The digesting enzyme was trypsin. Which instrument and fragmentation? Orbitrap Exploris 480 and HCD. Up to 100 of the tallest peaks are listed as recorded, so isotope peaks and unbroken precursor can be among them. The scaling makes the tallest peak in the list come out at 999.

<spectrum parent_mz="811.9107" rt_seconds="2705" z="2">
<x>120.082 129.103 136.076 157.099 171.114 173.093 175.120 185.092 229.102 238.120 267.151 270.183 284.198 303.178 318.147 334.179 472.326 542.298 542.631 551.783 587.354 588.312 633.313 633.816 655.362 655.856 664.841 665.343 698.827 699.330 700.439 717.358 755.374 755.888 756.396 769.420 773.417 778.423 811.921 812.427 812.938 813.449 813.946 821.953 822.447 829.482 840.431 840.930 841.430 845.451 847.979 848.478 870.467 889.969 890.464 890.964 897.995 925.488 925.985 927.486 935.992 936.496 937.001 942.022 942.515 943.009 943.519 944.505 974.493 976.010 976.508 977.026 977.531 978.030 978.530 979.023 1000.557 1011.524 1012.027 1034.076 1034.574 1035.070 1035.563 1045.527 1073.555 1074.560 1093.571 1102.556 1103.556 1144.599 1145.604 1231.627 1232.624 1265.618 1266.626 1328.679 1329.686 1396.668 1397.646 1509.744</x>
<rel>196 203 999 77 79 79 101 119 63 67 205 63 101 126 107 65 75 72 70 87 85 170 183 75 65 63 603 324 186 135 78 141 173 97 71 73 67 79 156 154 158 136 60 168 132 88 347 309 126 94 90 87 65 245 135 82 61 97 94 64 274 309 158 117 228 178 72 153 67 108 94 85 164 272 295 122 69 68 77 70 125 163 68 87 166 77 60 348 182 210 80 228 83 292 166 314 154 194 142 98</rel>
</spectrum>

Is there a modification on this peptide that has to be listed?
No.

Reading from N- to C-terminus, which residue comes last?
R = arginine.

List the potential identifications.
FFPSAEDEIDALLR, probability 99%

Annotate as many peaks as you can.
| m/z | ion |
|---|---|
| 664.841 | y12^2 |
| 665.343 | y12^2 iso1 |
| 1328.679 | y12 |
| 1231.627 | y11 |
| 1144.599 | y10 |
| 267.151 | a2 |
| 120.082 | immonium F |
| 1073.555 | y9 |
| 1329.686 | y12 iso1 |
| 944.505 | y8 |
| 175.120 | y1 |
| 829.482 | y7 |
| 587.354 | y5 |
| 1232.624 | y11 iso1 |
| 1145.604 | y10 iso1 |
| 700.439 | y6 |
| 1074.560 | y9 iso1 |
| 472.326 | y4 |
| 927.486 | y8-17 |

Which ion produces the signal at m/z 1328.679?
The peak at m/z 1328.679 comes from y12, that is, the last 12 residues (PSAEDEIDALLR), charge 1+.